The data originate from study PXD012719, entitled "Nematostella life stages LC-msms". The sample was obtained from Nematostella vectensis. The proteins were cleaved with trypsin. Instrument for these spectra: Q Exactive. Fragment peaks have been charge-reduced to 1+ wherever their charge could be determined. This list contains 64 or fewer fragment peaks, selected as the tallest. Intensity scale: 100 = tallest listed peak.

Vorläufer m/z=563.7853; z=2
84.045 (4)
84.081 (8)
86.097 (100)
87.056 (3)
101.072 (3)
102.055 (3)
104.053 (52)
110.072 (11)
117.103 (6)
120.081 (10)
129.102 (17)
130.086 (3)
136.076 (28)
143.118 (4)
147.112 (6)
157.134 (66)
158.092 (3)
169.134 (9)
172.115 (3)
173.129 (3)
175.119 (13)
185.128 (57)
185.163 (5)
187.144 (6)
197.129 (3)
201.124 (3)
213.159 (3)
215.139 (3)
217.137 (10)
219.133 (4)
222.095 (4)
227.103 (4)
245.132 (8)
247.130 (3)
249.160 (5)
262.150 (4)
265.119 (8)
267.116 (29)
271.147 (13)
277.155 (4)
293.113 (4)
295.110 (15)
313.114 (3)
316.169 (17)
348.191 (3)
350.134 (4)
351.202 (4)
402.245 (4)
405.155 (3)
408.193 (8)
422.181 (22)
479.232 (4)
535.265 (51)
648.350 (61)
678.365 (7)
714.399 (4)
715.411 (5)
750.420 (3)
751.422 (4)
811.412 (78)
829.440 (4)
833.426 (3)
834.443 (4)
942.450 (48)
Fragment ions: y1 175.119, y2 262.150, y3 422.181, y4 535.265, y5 648.350, y6 811.412, y7 942.450, b2 185.128, b3 316.169, b4 479.232, y1-NH3 158.092, y3-NH3 405.155, a2 157.134, internal LM-CO 217.137, internal LM 245.132, internal YL-CO 249.160, internal MY-CO 267.116, internal YL 277.155, internal MY 295.110, internal LMY 408.193, immonium L/I 86.097, immonium M 104.053, immonium Y 136.076
Suggested sequence: ALMYLLC[Carbamidomethyl]SR
Confidence: fairly high, 90%
Alternatives: none
PTMs: carbamidomethylation on C7
Calculated mass: 1125.5675 Da
Mass error: -10.1 ppm
Explained intensity: 77%
Backbone bonds with an ion: 7 of 8
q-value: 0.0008
Stretches of unproven order: A1-L2